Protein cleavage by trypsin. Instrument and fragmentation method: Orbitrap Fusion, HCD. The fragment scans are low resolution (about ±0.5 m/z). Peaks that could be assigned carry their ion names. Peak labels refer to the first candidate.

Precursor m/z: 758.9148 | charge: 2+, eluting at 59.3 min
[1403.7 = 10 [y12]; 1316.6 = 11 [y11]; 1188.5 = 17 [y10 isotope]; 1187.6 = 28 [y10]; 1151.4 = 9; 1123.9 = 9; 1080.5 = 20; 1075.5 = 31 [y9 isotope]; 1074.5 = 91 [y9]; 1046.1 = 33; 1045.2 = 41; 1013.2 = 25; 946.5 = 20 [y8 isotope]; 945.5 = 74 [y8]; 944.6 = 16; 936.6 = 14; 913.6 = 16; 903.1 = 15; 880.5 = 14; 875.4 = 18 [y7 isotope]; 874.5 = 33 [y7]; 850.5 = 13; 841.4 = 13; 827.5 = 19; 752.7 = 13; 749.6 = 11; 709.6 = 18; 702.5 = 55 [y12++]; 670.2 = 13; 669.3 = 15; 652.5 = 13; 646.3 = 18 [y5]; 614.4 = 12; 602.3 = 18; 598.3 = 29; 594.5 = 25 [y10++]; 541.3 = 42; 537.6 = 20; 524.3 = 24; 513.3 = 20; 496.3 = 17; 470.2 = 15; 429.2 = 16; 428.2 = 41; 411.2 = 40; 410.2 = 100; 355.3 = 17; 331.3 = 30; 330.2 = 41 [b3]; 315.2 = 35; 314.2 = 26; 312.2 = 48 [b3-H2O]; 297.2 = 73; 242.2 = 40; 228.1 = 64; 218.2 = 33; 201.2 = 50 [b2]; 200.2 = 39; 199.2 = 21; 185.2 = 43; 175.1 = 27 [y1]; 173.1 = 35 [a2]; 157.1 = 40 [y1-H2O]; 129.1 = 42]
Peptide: ISEIEADLEKLTR
Certainty: 0.99
Other contenders: none close
Mods: none; Calculated mass: 1515.8144 Da; Mass error: +0.4 ppm; Bonds covered: 8 of 12; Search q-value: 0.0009; Neutral mass: 1515.815 Da; Residues whose order the peaks leave open: D7-L8, E9-T12